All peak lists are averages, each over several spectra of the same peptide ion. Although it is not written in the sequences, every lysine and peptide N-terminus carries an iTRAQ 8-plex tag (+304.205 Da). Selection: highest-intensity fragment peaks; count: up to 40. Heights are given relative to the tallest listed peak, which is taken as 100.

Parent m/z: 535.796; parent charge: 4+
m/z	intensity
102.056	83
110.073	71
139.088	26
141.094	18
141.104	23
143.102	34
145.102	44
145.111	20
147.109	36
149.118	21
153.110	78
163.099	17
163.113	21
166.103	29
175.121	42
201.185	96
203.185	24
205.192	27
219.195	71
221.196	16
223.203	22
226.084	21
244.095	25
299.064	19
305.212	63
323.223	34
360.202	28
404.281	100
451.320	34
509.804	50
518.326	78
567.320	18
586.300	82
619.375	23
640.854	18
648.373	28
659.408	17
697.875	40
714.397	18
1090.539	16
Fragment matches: y1 = 175.12 | y3 = 360.20 | y5 = 586.30 | y6^2 = 509.80 | y7^2 = 567.32 | y8^2 = 640.85 | y9^2 = 697.88 | b1 = 404.28 | b2 = 518.33 | a3 = 619.38 | internal KPE = 659.41 | Imm-E = 102.06 | intact tag = 305.21
Best match: VNEVNFDKPENAR - very strong
Modified residues: only the fixed ones
Bond coverage: 9 of 12
From protein: Transcription termination factor Rho (rho, P0AG30)

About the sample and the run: The biological source of the sample is Escherichia coli. The data were collected using HCD fragmentation.